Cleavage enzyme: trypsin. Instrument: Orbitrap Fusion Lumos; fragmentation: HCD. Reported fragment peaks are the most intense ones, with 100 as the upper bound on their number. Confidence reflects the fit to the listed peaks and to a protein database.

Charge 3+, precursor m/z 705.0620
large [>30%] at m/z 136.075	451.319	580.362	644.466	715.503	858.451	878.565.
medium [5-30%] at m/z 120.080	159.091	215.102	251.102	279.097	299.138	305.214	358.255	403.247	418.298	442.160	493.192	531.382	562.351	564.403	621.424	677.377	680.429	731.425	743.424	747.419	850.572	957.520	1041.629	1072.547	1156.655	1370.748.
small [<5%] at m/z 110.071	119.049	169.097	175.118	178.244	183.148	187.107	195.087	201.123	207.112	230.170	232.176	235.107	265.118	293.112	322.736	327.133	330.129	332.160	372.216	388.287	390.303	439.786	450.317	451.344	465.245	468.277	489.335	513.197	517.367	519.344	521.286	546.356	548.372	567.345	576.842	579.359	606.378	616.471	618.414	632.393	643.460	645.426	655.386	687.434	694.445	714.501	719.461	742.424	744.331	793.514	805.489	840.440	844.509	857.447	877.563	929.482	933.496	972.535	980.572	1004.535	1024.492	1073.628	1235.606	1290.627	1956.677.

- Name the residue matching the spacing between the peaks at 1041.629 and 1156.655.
  Difference 115.026, in line with aspartate (D) (residue mass 115.027).

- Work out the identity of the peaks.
  136.075 -> imm. Y; 187.107 -> int(DV-28); 207.112 -> int(AY-28); 215.102 -> int(DV); 235.107 -> int(AY); 251.102 -> int(YD-28); 265.118 -> int(YE-28); 279.097 -> int(YD); 293.112 -> int(YE); 299.138 -> int(YY-28); 305.214 -> whole tag; 327.133 -> int(YY); 330.129 -> int(DVD); 372.216 -> y3(2+); 390.303 -> a1; 418.298 -> b1; 442.160 -> int(YYD); 451.319 -> y1; 493.192 -> int(YDVD); 513.197 -> int(AYYD); 531.382 -> b2; 562.351 -> y2-18; 580.362 -> y2; 616.471 -> a3; 644.466 -> b3; 715.503 -> b4; 743.424 -> y3; 840.440 -> y4-18; 850.572 -> a5; 858.451 -> y4; 878.565 -> b5; 957.520 -> y5; 1041.629 -> b6; 1072.547 -> y6; 1156.655 -> b7; 1235.606 -> y7; 1370.748 -> b9

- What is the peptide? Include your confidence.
  (tmtpro)-LLIAYYDVDYEK(tmtpro) (99%)

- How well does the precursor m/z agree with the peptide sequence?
  The error is +0.1 ppm, given a calculated m/z of 705.0619.

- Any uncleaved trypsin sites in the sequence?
  None were missed.

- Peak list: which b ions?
  b1, b2, b3, b4, b5, b6, b7 and b9.

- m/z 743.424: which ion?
  The m/z 743.424 peak is y3, meaning the last 3 residues (YEK), charge 1+.